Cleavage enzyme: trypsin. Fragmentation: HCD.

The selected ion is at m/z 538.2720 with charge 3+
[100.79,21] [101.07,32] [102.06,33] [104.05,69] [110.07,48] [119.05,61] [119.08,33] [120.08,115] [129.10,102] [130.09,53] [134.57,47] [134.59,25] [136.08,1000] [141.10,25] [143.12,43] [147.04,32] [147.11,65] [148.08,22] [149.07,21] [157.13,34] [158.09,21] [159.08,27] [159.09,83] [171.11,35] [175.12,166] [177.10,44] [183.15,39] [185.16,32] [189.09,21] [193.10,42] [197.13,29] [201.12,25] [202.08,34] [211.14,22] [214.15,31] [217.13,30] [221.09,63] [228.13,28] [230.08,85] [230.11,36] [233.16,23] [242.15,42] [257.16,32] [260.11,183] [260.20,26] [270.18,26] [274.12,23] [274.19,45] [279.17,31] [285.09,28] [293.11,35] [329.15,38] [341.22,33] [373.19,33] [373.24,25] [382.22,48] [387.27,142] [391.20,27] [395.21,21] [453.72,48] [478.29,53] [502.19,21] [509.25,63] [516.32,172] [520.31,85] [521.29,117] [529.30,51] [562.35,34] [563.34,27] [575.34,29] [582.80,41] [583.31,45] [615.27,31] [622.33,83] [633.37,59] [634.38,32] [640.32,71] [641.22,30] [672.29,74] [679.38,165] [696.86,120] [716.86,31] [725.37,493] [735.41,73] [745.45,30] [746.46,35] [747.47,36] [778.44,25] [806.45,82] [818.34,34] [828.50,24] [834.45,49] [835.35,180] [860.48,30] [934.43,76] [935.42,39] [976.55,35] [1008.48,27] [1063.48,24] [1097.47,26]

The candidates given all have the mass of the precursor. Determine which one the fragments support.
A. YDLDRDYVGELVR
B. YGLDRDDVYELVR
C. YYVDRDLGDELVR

Option B.

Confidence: 0.99
Peak annotations:
- 102.06: imm. E
- 136.08: imm. Y
- 143.12: internal GL-CO
- 158.09: y1-NH3
- 171.11: internal GL
- 175.12: y1
- 193.10: a2
- 221.09: b2
- 257.16: y2-NH3
- 274.19: y2
- 293.11: internal YE
- 387.27: y3
- 516.32: y4
- 582.80: y9++
- 583.31: y9++ isotope
- 640.32: y10++
- 679.38: y5
- 696.86: y11++
- 716.86: y12-NH3++
- 725.37: y12++
- 778.44: y6
- 818.34: b7-NH3
- 835.35: b7
- 934.43: b8
- 1097.47: b9